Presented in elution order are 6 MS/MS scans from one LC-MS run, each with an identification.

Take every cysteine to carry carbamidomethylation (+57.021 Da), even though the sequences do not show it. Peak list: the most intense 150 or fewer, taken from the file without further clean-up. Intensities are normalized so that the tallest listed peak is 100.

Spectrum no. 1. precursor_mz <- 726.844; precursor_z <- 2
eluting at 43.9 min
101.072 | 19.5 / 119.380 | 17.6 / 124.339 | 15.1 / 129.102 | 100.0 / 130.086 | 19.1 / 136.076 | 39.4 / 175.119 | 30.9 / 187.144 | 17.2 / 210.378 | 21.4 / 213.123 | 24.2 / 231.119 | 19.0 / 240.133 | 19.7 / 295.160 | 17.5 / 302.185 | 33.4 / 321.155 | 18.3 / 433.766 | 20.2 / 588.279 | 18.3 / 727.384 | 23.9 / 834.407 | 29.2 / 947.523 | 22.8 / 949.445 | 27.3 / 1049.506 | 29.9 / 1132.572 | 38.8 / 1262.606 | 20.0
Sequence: KEM[Oxidation]VDFVSYYR [fairly confident]
Organism: Phaeodactylum tricornutum
Annotated peaks: [(136.076, "immonium Y"), (175.119, "y1"), (834.407, "y6"), (949.445, "y7"), (240.133, "b2-H2O"), (321.155, "y2-NH3"), (588.279, "y4")]

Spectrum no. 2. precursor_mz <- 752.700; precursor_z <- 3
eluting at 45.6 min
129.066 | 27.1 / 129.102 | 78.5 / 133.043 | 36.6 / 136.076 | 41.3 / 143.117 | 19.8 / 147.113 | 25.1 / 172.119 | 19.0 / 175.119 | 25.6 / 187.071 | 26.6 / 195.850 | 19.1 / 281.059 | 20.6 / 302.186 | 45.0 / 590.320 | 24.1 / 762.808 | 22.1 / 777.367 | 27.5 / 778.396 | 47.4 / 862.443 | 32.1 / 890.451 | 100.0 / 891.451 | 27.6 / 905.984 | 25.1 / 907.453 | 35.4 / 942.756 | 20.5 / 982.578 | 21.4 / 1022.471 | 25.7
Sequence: M[Oxidation]VRPGYGLLACDESTGTVGTR [fairly confident]
Organism: Phaeodactylum tricornutum
Annotated peaks: [(890.451, "b8"), (778.396, "y8"), (136.076, "immonium Y"), (133.043, "immonium C(cam)"), (907.453, "y9"), (891.451, "b8 13C"), (777.367, "b7"), (1022.471, "y10"), (175.119, "y1"), (590.320, "y6")]

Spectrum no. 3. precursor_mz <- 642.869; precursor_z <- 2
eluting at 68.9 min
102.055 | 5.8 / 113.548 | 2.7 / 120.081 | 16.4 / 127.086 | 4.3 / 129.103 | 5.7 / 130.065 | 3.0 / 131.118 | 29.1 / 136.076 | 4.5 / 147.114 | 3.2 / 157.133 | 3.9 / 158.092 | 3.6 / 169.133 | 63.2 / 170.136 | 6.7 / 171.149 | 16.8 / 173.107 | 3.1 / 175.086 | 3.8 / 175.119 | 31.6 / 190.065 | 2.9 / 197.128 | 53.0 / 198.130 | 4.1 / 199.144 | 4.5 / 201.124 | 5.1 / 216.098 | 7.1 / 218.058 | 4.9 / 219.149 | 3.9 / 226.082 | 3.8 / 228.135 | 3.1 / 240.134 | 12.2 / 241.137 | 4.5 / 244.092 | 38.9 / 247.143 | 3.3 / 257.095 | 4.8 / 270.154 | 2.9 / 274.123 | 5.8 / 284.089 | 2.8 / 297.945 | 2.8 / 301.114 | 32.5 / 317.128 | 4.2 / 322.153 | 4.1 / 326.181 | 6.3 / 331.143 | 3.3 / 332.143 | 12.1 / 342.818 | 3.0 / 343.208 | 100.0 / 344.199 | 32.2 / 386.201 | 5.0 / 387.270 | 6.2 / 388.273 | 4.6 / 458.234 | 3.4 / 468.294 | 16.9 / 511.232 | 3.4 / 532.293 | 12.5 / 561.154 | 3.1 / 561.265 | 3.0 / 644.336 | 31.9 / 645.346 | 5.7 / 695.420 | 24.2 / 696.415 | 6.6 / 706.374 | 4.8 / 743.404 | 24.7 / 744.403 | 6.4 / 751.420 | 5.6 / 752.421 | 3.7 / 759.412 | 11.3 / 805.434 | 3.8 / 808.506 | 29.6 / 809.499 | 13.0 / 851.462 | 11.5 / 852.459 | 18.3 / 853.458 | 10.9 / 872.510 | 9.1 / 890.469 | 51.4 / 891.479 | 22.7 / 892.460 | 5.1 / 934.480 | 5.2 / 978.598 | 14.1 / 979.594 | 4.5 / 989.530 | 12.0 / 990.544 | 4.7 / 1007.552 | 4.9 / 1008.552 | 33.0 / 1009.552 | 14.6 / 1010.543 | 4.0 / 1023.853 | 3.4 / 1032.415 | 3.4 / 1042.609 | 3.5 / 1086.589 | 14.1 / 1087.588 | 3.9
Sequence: VVPVFVSVDPAR [confident]
Organism: Phaeodactylum tricornutum
Annotated peaks: [(343.208, "y3"), (890.469, "y8"), (175.119, "y1"), (743.404, "y7"), (891.479, "y8 13C"), (171.149, "a2"), (120.081, "immonium F"), (1086.589, "y10"), (989.530, "y9"), (744.403, "y7 13C"), (326.181, "y3-NH3"), (199.144, "b2"), (1087.588, "y10 13C"), (158.092, "y1-NH3"), (458.234, "y4")]

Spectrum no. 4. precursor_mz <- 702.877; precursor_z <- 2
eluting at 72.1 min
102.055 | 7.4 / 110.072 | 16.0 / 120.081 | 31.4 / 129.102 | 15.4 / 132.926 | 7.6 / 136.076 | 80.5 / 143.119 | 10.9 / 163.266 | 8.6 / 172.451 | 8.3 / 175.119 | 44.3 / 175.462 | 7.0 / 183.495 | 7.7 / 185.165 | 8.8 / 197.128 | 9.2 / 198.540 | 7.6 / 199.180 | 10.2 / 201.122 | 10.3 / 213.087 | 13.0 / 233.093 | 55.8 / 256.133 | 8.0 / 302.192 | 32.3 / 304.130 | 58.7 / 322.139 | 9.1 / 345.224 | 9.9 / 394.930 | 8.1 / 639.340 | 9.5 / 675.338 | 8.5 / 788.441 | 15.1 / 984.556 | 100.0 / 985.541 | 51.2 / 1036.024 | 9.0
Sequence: YSAVPVINALSDR [fairly confident]
Organism: Phaeodactylum tricornutum
Annotated peaks: [(984.556, "y9"), (136.076, "immonium Y"), (304.130, "b3-H2O"), (233.093, "b2-H2O"), (175.119, "y1"), (788.441, "y7"), (201.122, "int LS"), (197.128, "int VP"), (322.139, "b3"), (675.338, "y6")]

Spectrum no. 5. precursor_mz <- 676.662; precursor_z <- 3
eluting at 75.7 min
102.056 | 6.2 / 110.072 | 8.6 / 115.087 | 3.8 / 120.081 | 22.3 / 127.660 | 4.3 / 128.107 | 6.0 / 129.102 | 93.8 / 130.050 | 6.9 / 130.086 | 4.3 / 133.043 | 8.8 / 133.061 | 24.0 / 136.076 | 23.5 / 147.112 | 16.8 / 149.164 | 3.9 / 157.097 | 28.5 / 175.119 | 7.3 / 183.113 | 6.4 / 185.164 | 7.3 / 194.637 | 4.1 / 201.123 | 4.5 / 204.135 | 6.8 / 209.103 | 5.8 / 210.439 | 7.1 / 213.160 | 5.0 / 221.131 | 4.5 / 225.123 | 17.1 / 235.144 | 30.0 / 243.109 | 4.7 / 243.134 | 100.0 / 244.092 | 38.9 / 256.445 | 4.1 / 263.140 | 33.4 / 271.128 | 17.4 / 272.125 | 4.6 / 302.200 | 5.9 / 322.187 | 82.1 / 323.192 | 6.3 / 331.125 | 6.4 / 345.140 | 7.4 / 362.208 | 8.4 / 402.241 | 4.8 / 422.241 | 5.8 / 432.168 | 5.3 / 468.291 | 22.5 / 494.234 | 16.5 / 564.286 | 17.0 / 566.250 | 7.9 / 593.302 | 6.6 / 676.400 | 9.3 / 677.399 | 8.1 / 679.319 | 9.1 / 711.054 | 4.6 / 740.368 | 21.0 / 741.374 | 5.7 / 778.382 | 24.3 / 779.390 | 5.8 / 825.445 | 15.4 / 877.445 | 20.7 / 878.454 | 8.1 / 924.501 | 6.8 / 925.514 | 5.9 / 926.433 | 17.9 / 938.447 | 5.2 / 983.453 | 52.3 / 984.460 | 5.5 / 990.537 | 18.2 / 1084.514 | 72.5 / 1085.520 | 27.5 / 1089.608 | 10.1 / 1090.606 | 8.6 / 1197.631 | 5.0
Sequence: GVDQTSNELCVDLEHAIK [fairly confident]
Organism: Phaeodactylum tricornutum
Annotated peaks: [(129.102, "a2"), (322.187, "int HAI"), (157.097, "b2"), (468.291, "y4"), (926.433, "b9-H2O"), (147.112, "y1"), (825.445, "y7"), (133.043, "immonium C(cam)"), (110.072, "immonium H"), (345.140, "int DQT"), (924.501, "y8"), (331.125, "int SNE"), (323.192, "int HAI 13C"), (102.056, "immonium E"), (432.168, "int DQTS"), (1197.631, "y10"), (272.125, "b3"), (130.086, "y1-NH3")]
Likely also present: YVVLVVDQFGGR/2 at m/z 676.37, with y1 175.119, b2 263.140, b3 362.208, y5 564.286, y6 679.319, y7 778.382, y8 877.445, y9 990.537, y10 1089.608

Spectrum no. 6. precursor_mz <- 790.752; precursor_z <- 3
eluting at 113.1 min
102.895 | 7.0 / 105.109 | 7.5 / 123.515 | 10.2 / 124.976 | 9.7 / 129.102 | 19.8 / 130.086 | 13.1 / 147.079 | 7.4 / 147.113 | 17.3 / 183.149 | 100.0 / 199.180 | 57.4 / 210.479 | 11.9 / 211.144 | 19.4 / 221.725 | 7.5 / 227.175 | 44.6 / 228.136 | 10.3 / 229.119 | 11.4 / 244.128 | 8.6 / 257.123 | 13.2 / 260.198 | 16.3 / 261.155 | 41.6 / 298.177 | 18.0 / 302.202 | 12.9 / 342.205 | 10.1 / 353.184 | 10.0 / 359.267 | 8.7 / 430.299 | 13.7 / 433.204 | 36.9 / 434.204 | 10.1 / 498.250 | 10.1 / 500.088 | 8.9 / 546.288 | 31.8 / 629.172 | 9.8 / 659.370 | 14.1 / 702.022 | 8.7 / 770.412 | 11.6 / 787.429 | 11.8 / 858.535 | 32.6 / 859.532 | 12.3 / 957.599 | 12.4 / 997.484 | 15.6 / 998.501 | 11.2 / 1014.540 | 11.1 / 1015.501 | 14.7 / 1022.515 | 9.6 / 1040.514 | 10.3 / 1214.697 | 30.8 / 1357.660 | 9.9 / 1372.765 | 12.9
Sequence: IILDDNTETIVEVQQLLGDNK [fairly confident]
Organism: Phaeodactylum tricornutum
Annotated peaks: [(199.180, "a2"), (227.175, "b2"), (261.155, "y2"), (433.204, "y4"), (546.288, "y5"), (129.102, "y1-H2O"), (147.113, "y1"), (997.484, "b9-H2O"), (1015.501, "b9"), (659.370, "y6"), (257.123, "int QQ"), (130.086, "y1-NH3"), (787.429, "y7"), (770.412, "y7-NH3"), (229.119, "int LD"), (228.136, "int VQ"), (342.205, "int ILD"), (434.204, "y4 13C"), (244.128, "y2-NH3")]

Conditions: Taxonomy: Phaeodactylum tricornutum. enzyme=trypsin. Instrument = Q Exactive HF; fragmentation = HCD.